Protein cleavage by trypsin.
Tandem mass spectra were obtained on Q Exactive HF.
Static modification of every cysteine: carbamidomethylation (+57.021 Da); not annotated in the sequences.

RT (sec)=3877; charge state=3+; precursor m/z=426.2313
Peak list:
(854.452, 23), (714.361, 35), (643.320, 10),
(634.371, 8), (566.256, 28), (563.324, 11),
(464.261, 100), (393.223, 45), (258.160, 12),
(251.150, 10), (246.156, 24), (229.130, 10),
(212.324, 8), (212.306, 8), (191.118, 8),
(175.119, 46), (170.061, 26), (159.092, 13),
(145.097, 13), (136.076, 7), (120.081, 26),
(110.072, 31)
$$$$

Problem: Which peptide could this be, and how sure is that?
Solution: TALHGYAVAFAR
Estimated probability: 99%

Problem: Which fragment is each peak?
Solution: immonium H at 110.072 | immonium F at 120.081 | immonium Y at 136.076 | a_2 at 145.097 | y_1 at 175.119 | y_2-NH3 at 229.130 | y_2 at 246.156 | int(LH) at 251.150 | y_3 at 393.223 | y_4 at 464.261 | y_5 at 563.324 | y_6 at 634.371 | b_6 at 643.320 | b_7 at 714.361 | y_8 at 854.452